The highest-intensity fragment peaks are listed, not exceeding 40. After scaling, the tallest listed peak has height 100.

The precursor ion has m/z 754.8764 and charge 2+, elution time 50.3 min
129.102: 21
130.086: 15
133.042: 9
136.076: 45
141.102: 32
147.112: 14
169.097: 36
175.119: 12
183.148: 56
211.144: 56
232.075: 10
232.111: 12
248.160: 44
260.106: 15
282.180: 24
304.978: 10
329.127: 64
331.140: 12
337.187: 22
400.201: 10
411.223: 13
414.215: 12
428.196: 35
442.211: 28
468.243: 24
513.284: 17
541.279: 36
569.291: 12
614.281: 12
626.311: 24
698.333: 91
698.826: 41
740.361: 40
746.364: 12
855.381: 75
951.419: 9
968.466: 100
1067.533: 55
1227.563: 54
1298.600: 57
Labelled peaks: 129.102 (y1-H2O), 130.086 (y1-NH3), 133.042 (immonium C(cam)), 136.076 (immonium Y), 141.102 (PA-CO internal), 147.112 (y1), 169.097 (PA internal), 183.148 (a2), 211.144 (b2), 232.075 (AC[+57.0215] internal), 232.111 (C[+57.0215]V-CO internal), 248.160 (y2), 260.106 (C[+57.0215]V internal), 282.180 (b3), 329.127 (PAC[+57.0215] internal), 331.140 (AC[+57.0215]V internal), 411.223 (y3), 414.215 (a4), 428.196 (y8(2+)), 442.211 (b4), 468.243 (y4), 513.284 (a5), 541.279 (b5), 569.291 (y5), 614.281 (y11(2+)), 626.311 (y6), 698.333 (y13(2+)), 740.361 (y7), 746.364 (precursor-NH3(2+)), 855.381 (y8), 968.466 (y9), 1067.533 (y10), 1227.563 (y11), 1298.600 (y12)
Candidates:
1) LPAC[+57.0215]VIDNGTGYTK (0.99)
Modifications: carbamidomethylation on C4 | Chemical formula: C65H105N17O22S | Theoretical neutral mass: 1507.7341 Da | Cleavages seen: 13 of 13 | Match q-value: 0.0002 | Observed mass: 1507.738 Da | Residues whose order the peaks leave open: none

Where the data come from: Proteolysis was carried out with trypsin. Spectra were acquired by HCD fragmentation; the instrument was Q Exactive HF-X.